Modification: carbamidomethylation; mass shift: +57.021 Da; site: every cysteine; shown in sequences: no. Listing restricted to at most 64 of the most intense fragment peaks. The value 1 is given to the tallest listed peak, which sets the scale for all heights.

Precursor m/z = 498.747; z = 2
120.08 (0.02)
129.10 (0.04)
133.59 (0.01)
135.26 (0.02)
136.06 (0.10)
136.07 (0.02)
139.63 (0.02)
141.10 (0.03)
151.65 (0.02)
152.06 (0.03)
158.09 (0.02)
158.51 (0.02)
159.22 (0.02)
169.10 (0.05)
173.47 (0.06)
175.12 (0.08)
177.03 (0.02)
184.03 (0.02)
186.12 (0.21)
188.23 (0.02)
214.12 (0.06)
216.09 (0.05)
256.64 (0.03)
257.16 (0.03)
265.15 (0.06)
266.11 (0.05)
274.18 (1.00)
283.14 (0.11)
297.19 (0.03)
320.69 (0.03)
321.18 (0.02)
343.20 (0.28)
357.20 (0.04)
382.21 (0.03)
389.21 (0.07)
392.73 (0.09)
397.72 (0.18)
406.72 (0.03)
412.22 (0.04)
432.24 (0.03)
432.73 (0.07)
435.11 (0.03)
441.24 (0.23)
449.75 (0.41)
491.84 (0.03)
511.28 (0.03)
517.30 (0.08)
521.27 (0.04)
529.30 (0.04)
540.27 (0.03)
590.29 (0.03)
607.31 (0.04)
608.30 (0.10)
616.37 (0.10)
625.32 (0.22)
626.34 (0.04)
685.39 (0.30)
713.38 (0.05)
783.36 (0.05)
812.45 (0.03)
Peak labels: 175.12 -> y1 +R | 274.18 -> y2 +V | 389.21 -> y3 +D | 517.30 -> y4 +K | 616.37 -> y5 +V | 783.36 -> y6 +S(+79.97) | 214.12 -> b2 +NV | 158.09 -> y1-NH3 | 257.16 -> y2-NH3 | 685.39 -> y6-H3PO4 | 343.20 -> y6-H3PO4^2+ | 392.73 -> y7-H3PO4^2+ | 283.14 -> b3-H3PO4 | 625.32 -> b6-H3PO4 | 186.12 -> a2 | 449.75 -> parent-H3PO4^2+
Peptide call: NVS(+79.97)VKDVR
Estimated confidence: 99%
Could also be: none
Elemental formula: C38H70N13O16P
Calculated mass: 995.4801 Da
Share of listed intensity explained: 62%
Bond coverage: 6 of 7
Neutral mass: 995.479 Da

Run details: The sample derives from Homo sapiens. Instrument = Orbitrap Fusion.